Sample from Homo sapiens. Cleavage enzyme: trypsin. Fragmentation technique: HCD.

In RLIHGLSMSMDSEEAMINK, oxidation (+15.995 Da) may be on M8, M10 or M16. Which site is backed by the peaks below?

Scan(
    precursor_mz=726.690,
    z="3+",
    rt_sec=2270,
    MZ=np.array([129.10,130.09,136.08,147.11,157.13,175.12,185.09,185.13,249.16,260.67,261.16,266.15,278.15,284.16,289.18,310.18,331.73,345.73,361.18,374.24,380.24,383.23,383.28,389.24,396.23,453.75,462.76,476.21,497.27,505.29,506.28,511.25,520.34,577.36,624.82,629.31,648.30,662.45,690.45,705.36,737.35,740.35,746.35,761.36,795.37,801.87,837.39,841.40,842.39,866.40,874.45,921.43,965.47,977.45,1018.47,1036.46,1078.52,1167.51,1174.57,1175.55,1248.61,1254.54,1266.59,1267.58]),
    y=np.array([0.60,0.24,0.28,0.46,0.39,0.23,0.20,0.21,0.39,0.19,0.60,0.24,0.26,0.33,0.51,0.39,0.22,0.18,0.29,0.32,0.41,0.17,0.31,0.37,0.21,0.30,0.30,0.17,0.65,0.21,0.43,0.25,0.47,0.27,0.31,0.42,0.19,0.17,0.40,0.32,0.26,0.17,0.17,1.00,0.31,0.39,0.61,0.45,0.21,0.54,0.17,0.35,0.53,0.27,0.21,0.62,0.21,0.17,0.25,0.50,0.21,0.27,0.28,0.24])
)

RLIHGLSM(+15.99)SMDSEEAMINK, modified at M8. Fits M8, not M10: b8(2+) at 462.76, b9(2+) at 506.28 and y11 at 1254.54. b9(2+) at 506.28, b15(2+) at 837.39 and y9 at 1036.46: consistent with M8, not with M16.

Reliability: secure
Interpreted peaks: 129.10 [y1-H2O] | 130.09 [y1-NH3] | 147.11 [y1] | 260.67 [b4(2+)] | 261.16 [y2] | 289.18 [b5(2+)] | 345.73 [b6(2+)] | 374.24 [y3] | 380.24 [b7-H2O(2+)] | 383.28 [b3] | 389.24 [b7(2+)] | 453.75 [b8-H2O(2+)] | 462.76 [b8(2+)] | 497.27 [b9-H2O(2+)] | 505.29 [y4] | 506.28 [b9(2+)] | 520.34 [b4] | 577.36 [b5] | 629.31 [b11(2+)] | 662.45 [a6] | 690.45 [b6] | 705.36 [y6] | 737.35 [b13(2+)] | 801.87 [b14(2+)] | 837.39 [b15(2+)] | 921.43 [y8] | 1018.47 [y9-H2O] | 1036.46 [y9] | 1167.51 [y10] | 1254.54 [y11]